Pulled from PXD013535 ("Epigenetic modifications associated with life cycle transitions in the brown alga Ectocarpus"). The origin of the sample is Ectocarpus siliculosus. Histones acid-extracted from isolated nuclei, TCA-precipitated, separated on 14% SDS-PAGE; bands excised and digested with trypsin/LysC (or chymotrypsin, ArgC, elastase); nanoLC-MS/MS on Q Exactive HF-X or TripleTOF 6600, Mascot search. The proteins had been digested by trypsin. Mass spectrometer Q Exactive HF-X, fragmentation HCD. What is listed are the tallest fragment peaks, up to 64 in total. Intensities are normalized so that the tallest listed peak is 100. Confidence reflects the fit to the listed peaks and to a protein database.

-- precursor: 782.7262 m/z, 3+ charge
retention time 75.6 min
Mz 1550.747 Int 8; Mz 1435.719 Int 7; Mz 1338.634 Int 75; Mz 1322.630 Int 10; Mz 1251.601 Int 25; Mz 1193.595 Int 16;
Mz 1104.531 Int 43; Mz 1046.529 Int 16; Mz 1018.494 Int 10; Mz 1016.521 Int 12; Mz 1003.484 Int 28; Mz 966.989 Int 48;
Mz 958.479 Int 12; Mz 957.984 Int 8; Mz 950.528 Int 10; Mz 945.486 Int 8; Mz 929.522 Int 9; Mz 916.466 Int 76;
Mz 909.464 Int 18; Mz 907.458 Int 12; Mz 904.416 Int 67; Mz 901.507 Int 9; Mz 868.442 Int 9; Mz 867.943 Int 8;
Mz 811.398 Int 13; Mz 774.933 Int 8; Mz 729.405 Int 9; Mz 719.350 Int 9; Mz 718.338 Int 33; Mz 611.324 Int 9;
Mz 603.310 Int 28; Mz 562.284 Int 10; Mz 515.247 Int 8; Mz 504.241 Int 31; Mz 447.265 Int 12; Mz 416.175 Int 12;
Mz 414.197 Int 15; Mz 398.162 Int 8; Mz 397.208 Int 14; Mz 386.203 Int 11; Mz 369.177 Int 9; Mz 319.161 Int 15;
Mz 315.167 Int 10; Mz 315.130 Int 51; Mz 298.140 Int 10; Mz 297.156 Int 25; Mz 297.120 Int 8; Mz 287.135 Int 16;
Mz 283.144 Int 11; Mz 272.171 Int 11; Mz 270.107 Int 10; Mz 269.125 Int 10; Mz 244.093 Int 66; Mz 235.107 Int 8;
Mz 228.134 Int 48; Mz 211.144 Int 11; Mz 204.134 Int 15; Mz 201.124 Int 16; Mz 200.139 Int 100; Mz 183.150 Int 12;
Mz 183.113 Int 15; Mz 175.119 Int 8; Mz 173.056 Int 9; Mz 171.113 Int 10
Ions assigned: {"b(2)": 173.056, "y(2)": 204.134, "b(3)": 244.093, "a(4)": 287.135, "b(4)-H2O": 297.120, "b(4)": 315.130, "y(3)": 319.161, "a(5)": 386.203, "internal-PLAD": 397.208, "b(5)": 414.197, "internal-DKDG": 416.175, "b(6)": 515.247, "y(5)": 562.284, "b(14)++": 719.350, "y(14)++": 811.398, "y(15)++": 867.943, "y(15)++ iso1": 868.442, "y(16)-H2O++": 907.458, "y(8)": 909.464, "y(16)++": 916.466, "y(17)-H2O++": 957.984, "y(17)-NH3++": 958.479, "y(17)++": 966.989, "y(18)++": 1016.521, "y(9)": 1046.529, "y(10)": 1193.595, "y(11)": 1322.630, "y(12)": 1435.719, "y(13)": 1550.747}
Assignment: GDAAVTPLADLEFHSFLDKDGK
Assignment confidence: 99%
Molecular formula: C105H160N26O35 | Calculated mass: 2345.1539 Da | Precursor error: +1.2 ppm | Intensity explained: 42% | Organism: Ectocarpus siliculosus | Order not fixed by the main ion series: G1-D2, S15-L17, D18-K19, G21-K22
Likely also present: NISFTVWDVGGQDK, charge 2, m/z 783.38; its peaks: b(2) 228.134, b(3) 315.167, y(5) 504.241, y(6) 603.310, y(7) 718.338, y(8) 904.416, y(9) 1003.484, y(10) 1104.531, y(11) 1251.601, y(12) 1338.634